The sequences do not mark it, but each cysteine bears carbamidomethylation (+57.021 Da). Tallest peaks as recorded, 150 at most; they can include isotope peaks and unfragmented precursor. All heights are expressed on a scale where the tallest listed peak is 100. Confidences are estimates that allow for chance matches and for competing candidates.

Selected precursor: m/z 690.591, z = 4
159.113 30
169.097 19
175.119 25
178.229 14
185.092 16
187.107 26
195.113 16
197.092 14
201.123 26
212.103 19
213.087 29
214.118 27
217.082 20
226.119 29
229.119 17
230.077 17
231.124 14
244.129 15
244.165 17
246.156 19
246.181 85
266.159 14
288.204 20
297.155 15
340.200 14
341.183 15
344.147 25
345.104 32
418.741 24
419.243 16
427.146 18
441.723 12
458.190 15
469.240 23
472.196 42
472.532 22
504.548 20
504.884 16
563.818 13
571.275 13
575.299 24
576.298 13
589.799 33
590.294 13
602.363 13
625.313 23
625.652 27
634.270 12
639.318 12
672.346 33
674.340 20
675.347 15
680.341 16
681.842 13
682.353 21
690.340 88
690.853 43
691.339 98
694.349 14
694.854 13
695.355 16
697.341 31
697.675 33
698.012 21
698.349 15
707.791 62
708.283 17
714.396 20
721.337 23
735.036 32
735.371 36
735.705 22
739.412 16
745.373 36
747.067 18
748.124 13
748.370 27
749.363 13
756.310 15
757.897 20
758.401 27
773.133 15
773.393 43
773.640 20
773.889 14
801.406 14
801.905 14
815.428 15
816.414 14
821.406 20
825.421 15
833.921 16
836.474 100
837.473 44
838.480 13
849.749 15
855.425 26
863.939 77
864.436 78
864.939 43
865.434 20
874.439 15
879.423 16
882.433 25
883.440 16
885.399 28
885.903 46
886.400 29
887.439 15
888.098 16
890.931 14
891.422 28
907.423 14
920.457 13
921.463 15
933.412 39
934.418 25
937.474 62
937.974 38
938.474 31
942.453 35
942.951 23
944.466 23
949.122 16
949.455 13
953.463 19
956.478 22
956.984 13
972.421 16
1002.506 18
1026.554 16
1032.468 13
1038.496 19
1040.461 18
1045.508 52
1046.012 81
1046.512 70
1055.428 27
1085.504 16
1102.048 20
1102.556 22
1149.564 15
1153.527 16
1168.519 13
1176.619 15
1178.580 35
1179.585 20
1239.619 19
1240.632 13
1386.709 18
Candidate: VNDDLISEFPDKFGSCVPHTTRPK (0.99)
Mods: only the fixed ones
Theoretical neutral mass: 2758.3385 Da
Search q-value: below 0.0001
Source protein: Disks large homolog 1 (Dlg1, Q811D0)
Residues: 728-751
Residues whose order the peaks leave open: D3-L5, S7-E8, P10-D11, G14-V17, T20-R22, P23-K24
Matched peaks: [(836.474, "y7"), (1046.012, "y18^2+ 13C"), (864.436, "y15^2+ 13C"), (863.939, "y15^2+"), (1046.512, "y18^2+ 13C2"), (937.474, "y16^2+"), (1045.508, "y18^2+"), (837.473, "y7 13C"), (864.939, "y15^2+ 13C2"), (937.974, "y16^2+ 13C"), (735.371, "y19^3+ 13C"), (697.675, "y18^3+ 13C"), (735.036, "y19^3+"), (345.104, "int. NDD"), (938.474, "y16^2+ 13C2"), (697.341, "y18^3+"), (758.401, "y13^2+ 13C"), (625.652, "y16^3+ 13C"), (214.118, "b2"), (855.425, "y15-NH3^2+"), (344.147, "int. DDL"), (418.741, "y7^2+"), (625.313, "y16^3+"), (735.705, "y19^3+ 13C2"), (1102.556, "y19^2+ 13C"), (698.012, "y18^3+ 13C2"), (1102.048, "y19^2+"), (757.897, "y13^2+"), (865.434, "y15^2+ 13C3"), (1239.619, "y11"), (427.146, "b4-NH3"), (1386.709, "y12"), (244.165, "y2"), (419.243, "y7^2+ 13C"), (739.412, "y6"), (887.439, "y23^3+"), (698.349, "y18^3+ 13C3"), (341.183, "int. PDK"), (458.190, "int. NDDL"), (197.092, "b2-NH3"), (602.363, "y5"), (838.480, "y7 13C2"), (920.457, "p^3+"), (1240.632, "y11 13C")]

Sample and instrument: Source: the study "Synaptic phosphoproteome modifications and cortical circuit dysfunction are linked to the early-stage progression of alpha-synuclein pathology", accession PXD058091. The sample comes from Mus musculus. Sample details: strain: C57; material: sensorimotor cortex homogenate; treatment: alpha-synuclein preformed fibrils; time: 3 months post-injection; extract: phosphopeptide enrichment (PolyMAC). The protein sample was treated with trypsin for digestion. Instrument = Orbitrap Fusion Lumos; fragmentation = HCD.